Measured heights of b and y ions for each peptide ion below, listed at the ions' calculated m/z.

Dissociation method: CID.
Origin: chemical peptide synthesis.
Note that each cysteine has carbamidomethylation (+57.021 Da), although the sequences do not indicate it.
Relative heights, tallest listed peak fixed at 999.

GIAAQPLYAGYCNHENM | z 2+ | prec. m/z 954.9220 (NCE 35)
313.187 | 54 "b4"
393.144 | 1 "y3"
441.246 | 119 "b5"
530.203 | 23 "y4"
538.298 | 19 "b6"
548.203 | 4 "y9^2"
629.734 | 11 "y10^2"
644.246 | 50 "y5"
651.382 | 65 "b7"
686.276 | 30 "y11^2"
734.803 | 158 "y12^2"
758.854 | 15 "b14^2"
798.832 | 150 "y13^2"
804.276 | 141 "y6"
814.446 | 205 "b8"
823.375 | 55 "b15^2"
834.351 | 113 "y14^2"
869.869 | 197 "y15^2"
880.396 | 187 "b16^2"
885.483 | 224 "b9"
942.504 | 36 "b10"
967.340 | 72 "y7"
1024.361 | 426 "y8"
1095.398 | 400 "y9"
1105.568 | 65 "b11"
1258.462 | 238 "y10"
1265.598 | 25 "b12"
1371.546 | 31 "y11"
1379.641 | 13 "b13"
1468.598 | 999 "y12"
1516.700 | 13 "b14"
1596.657 | 32 "y13"
1645.743 | 7 "b15"
1667.694 | 8 "y14"
1738.731 | 4 "y15"

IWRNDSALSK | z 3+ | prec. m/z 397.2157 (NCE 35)
147.113 | 57 "y1"
174.118 | 11 "y3^2"
209.637 | 18 "y4^2"
228.640 | 16 "b3^2"
234.145 | 99 "y2"
253.153 | 15 "y5^2"
285.661 | 34 "b4^2"
300.171 | 145 "b2"
310.666 | 15 "y6^2"
343.174 | 318 "b5^2"
347.229 | 265 "y3"
367.688 | 13 "y7^2"
386.690 | 122 "b6^2"
418.266 | 302 "y4"
422.209 | 43 "b7^2"
445.738 | 999 "y8^2"
456.272 | 39 "b3"
478.751 | 26 "b8^2"
505.298 | 218 "y5"
522.267 | 35 "b9^2"
570.315 | 23 "b4"
620.325 | 24 "y6"
685.342 | 24 "b5"
734.368 | 7 "y7"
772.374 | 15 "b6"
843.411 | 60 "b7"
956.495 | 3 "b8"

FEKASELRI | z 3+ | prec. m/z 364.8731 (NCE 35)
132.102 | 237 "y1"
201.147 | 132 "y3^2"
203.110 | 34 "b3^2"
238.629 | 13 "b4^2"
277.118 | 185 "b2"
282.145 | 140 "b5^2"
288.203 | 220 "y2"
309.184 | 240 "y5^2"
344.703 | 157 "y6^2"
346.666 | 275 "b6^2"
401.287 | 582 "y3"
403.208 | 43 "b7^2"
405.213 | 27 "b3"
408.751 | 422 "y7^2"
473.272 | 999 "y8^2"
476.250 | 69 "b4"
481.259 | 395 "b8^2"
530.330 | 315 "y4"
563.282 | 62 "b5"
617.362 | 262 "y5"
688.399 | 44 "y6"
692.325 | 43 "b6"